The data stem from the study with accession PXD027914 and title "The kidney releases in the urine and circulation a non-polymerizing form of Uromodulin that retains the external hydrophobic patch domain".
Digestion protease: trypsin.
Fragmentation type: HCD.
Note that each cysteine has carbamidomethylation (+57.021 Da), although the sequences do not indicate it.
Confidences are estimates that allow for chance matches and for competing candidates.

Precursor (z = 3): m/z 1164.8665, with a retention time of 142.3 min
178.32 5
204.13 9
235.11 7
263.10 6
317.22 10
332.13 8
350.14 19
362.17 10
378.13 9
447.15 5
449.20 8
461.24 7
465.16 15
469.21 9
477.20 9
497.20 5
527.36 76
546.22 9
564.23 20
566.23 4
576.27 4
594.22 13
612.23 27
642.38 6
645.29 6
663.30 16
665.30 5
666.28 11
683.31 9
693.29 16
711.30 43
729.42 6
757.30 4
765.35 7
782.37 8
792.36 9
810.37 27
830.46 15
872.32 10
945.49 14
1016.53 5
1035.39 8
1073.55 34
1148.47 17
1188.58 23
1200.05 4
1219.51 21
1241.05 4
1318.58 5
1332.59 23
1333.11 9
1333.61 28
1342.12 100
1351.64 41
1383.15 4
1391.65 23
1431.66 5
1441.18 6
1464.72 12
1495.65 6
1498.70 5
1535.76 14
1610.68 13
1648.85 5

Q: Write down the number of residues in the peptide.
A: Number of residues: 32.

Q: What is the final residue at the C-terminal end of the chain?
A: Residue: lysine (K).

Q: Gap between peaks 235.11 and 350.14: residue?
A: They sit 115.03 apart, and that matches aspartate (D) (residue mass 115.03).

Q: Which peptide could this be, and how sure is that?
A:
- FSDFDVVPSTSCSHDYLAIYDGAN(deam)TSDPLLGK (prob. 0.99)

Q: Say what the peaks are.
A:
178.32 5 n/a
204.13 9 y2
235.11 7 b2
263.10 6 int(DF)
317.22 10 y3
332.13 8 b3-H2O
350.14 19 b3
362.17 10 int(FDV)
378.13 9 int(DFD)
447.15 5 n/a
449.20 8 int(IYDG)
461.24 7 int(FDVV)
465.16 15 int(SDFD)
469.21 9 a4
477.20 9 int(DFDV)
497.20 5 b4
527.36 76 y5
546.22 9 n/a
564.23 20 n/a
566.23 4 n/a
576.27 4 n/a
594.22 13 b5-H2O
612.23 27 b5
642.38 6 y6
645.29 6 n/a
663.30 16 n/a
665.30 5 n/a
666.28 11 n/a
683.31 9 a6
693.29 16 b6-H2O
711.30 43 b6
729.42 6 y7
757.30 4 n/a
765.35 7 n/a
782.37 8 a7
792.36 9 b7-H2O
810.37 27 b7
830.46 15 y8
872.32 10 n/a
945.49 14 y9
1016.53 5 y10
1035.39 8 n/a
1073.55 34 y11
1148.47 17 n/a
1188.58 23 y12
1200.05 4 n/a
1219.51 21 n/a
1241.05 4 n/a
1318.58 5 n/a
1332.59 23 n/a
1333.11 9 y25-H2O++
1333.61 28 n/a
1342.12 100 y25++
1351.64 41 y13
1383.15 4 y26-NH3++
1391.65 23 y26++
1431.66 5 n/a
1441.18 6 y27++
1464.72 12 y14
1495.65 6 n/a
1498.70 5 y28++
1535.76 14 y15
1610.68 13 n/a
1648.85 5 y16

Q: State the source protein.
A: Cubilin (CUBN, O60494), residues 3080 to 3111.

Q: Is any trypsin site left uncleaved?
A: No site was missed.

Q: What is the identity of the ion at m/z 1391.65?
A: The peak at m/z 1391.65 is assigned to y26++, which represents the last 26 residues (VPSTSCSHDYLAIYDGANTSDPLLGK), charge 2+.

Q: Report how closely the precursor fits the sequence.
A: Calculation gives m/z 1164.8644, hence an error of +1.8 ppm.